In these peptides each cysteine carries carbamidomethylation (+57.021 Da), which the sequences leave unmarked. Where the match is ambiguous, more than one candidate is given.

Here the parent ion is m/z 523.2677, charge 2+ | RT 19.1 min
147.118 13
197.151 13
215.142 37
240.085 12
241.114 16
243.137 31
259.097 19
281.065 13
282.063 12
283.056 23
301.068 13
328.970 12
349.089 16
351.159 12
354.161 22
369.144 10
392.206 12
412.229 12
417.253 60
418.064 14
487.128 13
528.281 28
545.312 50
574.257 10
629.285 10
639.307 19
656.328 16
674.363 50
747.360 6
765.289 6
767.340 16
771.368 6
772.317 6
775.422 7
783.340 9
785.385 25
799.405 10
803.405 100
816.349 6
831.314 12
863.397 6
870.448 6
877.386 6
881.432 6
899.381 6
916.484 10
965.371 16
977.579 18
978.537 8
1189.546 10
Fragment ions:
y4 417.253
y5 +Q 545.312
y6 +E 674.363
y7 +E 803.405
y8 +L 916.484
b2 +EL 243.137
b5 +EEQ 629.285
y5-NH3 528.281
y7-H2O 785.385
a2 215.142
EE internal 259.097
First choice: ELEEQGNVK
P(correct): 95%
Other contenders: n/a
Modified residues: none | Elemental formula: C43H72N12O18 | Matched intensity: 48% | Bond coverage: 5 of 8 | Stretches of unproven order: G6-K9

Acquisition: The analysed material came from Arabidopsis thaliana. Enzymatic digestion was performed using trypsin. Instrument: TripleTOF 5600.